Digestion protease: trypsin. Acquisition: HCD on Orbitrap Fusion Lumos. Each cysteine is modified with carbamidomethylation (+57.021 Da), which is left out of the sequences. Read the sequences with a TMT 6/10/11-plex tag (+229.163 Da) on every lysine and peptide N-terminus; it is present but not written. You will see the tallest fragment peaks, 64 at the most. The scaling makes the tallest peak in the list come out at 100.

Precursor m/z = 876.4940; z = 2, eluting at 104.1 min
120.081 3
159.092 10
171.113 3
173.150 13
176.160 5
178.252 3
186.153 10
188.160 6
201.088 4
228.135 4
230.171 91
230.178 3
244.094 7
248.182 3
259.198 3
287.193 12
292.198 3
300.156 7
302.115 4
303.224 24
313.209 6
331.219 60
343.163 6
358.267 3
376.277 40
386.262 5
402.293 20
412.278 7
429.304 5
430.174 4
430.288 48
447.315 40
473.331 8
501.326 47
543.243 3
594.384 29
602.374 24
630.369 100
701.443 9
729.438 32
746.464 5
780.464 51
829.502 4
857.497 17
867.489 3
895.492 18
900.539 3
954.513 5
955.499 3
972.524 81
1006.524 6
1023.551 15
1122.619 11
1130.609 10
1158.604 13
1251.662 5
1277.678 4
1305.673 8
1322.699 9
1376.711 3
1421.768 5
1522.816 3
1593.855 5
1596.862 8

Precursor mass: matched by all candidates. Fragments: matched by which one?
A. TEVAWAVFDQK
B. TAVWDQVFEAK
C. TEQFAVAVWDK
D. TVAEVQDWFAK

Chosen: D (TVAEVQDWFAK).

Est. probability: 99%
Marked peaks:
376.28	y1
447.32	y2
594.38	y3
780.46	y4
895.49	y5
1023.55	y6
1122.62	y7
1251.66	y8
1322.70	y9
1421.77	y10
331.22	b1
430.29	b2
501.33	b3
630.37	b4
729.44	b5
857.50	b6
972.52	b7
1158.60	b8
1305.67	b9
1376.71	b10
358.27	y1-H2O
429.30	y2-H2O
1006.52	y6-NH3
412.28	b2-H2O
954.51	b7-H2O
955.50	b7-NH3
303.22	a1
402.29	a2
473.33	a3
602.37	a4
701.44	a5
829.50	a6
1130.61	a8
1277.68	a9
867.49	precursor-H2O²⁺
171.11	internal VA
201.09	internal AE
228.14	internal VQ
244.09	internal QD
300.16	internal VAE
302.12	internal DW
343.16	internal VQD
430.17	internal QDW
120.08	imm. F
159.09	imm. W
230.17	whole tag